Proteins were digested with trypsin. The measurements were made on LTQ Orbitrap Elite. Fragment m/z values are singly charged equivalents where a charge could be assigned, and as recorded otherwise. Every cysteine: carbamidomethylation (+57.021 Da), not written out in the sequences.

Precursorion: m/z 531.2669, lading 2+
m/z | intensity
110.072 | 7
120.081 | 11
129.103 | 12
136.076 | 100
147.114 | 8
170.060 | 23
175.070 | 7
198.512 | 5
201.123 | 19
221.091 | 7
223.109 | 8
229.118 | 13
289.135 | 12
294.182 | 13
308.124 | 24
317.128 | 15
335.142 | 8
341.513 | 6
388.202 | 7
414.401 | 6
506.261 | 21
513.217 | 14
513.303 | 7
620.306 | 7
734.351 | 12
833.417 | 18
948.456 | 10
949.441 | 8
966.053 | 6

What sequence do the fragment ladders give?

The precursor's neutral mass is 1060.519 Da, given m/z 531.2669 and charge 2+.

y ladder, read from the C-terminal end, beginning with water plus a proton (19.018):
y1 147.114: +128.096 = K
y2 294.182: +147.068 = F
y4 506.261: +212.079 = a mass that would fit D + P
y5 620.306: +114.045 = N
y6 734.351: +114.045 = N
y7 833.417: +99.066 = V
y8 948.456: +115.039 = D
Last y -> MH+ (whole peptide): 113.07 = L/I

Partial sequence: LDVNN[gap 212.079]FK. Any L could be I.

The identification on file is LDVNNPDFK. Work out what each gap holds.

212.079: PD, 212.080 by calculation
Calculated mass 1060.519 Da; observed 1060.519 Da.

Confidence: 99%
Labelled peaks:
147.114,y1
294.182,y2
506.261,y4
620.306,y5
734.351,y6
833.417,y7
948.456,y8
229.118,b2
129.103,y1-H2O
201.123,a2
120.081,imm. F